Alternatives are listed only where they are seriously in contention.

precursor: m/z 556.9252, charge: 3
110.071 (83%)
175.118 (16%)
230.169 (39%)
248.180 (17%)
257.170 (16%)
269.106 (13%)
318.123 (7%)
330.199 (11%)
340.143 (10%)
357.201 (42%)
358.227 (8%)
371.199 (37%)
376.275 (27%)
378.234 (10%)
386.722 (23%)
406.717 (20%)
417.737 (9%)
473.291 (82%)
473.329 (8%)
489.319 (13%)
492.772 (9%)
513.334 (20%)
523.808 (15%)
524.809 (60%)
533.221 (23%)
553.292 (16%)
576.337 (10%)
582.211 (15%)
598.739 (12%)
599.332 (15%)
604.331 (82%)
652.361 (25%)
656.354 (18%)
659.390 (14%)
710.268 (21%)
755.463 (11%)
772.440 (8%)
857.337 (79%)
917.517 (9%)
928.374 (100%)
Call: K[TMT6plex]DMHAFQC[Carbamidomethyl]SC[Carbamidomethyl]R (highly likely); [TMT6plex]-KDMHAFQC[Carbamidomethyl]SC[Carbamidomethyl]R (less likely)
Modified residues: a TMT 6/10/11-plex tag on K1, carbamidomethylation on C8 and carbamidomethylation on C10
Elemental formula: C65[13C]4H110N21[15N]O20S3
Precursor mass error: +0.3 ppm
Bonds covered: 7 of 10
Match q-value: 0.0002
Measured neutral mass: 1667.754 Da
Fragment ions for the leading candidate:
mz,ion
175.118,y1
582.211,y4
710.268,y5
857.337,y6
928.374,y7
533.221,y8(2+)
598.739,y9(2+)
473.291,b2
604.331,b3
371.199,b4(2+)
406.717,b5(2+)
318.123,y2-NH3
576.337,a3
269.106,internal-MH
340.143,internal-MHA
110.071,immonium H
230.169,tag ion

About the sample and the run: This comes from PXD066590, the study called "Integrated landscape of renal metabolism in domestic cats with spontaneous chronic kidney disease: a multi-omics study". Sample organism: Felis catus. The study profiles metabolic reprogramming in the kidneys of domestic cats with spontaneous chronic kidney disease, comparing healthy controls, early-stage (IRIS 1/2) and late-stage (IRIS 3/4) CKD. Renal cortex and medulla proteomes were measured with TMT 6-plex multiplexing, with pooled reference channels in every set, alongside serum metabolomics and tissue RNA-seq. The sample: material: kidney cortex. The protein sample was treated with trypsin for digestion. MS instrument: Orbitrap Fusion Lumos.